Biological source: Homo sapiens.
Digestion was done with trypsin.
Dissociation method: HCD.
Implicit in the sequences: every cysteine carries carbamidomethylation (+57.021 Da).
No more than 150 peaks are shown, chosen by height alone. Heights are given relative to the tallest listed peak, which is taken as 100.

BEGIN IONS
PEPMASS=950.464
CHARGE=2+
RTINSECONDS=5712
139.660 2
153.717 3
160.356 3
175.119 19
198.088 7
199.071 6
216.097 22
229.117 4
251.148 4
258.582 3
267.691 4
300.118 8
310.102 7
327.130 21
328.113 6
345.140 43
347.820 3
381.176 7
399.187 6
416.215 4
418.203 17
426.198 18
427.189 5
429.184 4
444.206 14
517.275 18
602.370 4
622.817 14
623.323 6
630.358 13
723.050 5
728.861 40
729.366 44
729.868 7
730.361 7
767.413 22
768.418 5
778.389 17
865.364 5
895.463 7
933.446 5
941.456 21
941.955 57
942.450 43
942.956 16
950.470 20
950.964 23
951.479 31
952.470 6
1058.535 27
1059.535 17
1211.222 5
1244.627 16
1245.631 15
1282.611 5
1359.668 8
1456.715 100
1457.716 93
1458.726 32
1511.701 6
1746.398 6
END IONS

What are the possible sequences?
{"QSEVPDSVYQHLVQDR": "99%"}

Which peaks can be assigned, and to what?
- 175.119: y1
- 418.203: y3
- 517.275: y4
- 630.358: y5
- 767.413: y6
- 895.463: y7
- 1058.535: y8
- 1244.627: y10
- 622.817: y10^2
- 1359.668: y11
- 1456.715: y12
- 728.861: y12^2
- 778.389: y13^2
- 216.097: b2
- 345.140: b3
- 444.206: b4
- 198.088: b2-H2O
- 199.071: b2-NH3
- 327.130: b3-H2O
- 328.113: b3-NH3
- 426.198: b4-H2O
- 416.215: a4
- 941.456: precursor-H2O^2
- 941.955: precursor-NH3^2
- 229.117: int(EV)
- 251.148: int(HL)
- 300.118: int(PDS)
- 399.187: int(VPDS)
- 429.184: int(YQH)
- 623.323: y10^2 isotope
- 729.366: y12^2 isotope
- 729.868: y12^2 2nd isotope
- 768.418: y6 isotope
- 942.450: precursor-NH3^2 isotope
- 942.956: precursor-NH3^2 2nd isotope
- 1059.535: y8 isotope
- 1245.631: y10 isotope
- 1457.716: y12 isotope
- 1458.726: y12 2nd isotope

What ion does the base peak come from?
What appears at m/z 1456.715 is y12, namely the last 12 residues (PDSVYQHLVQDR), charge 1+.

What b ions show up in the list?
b2, b3 and b4.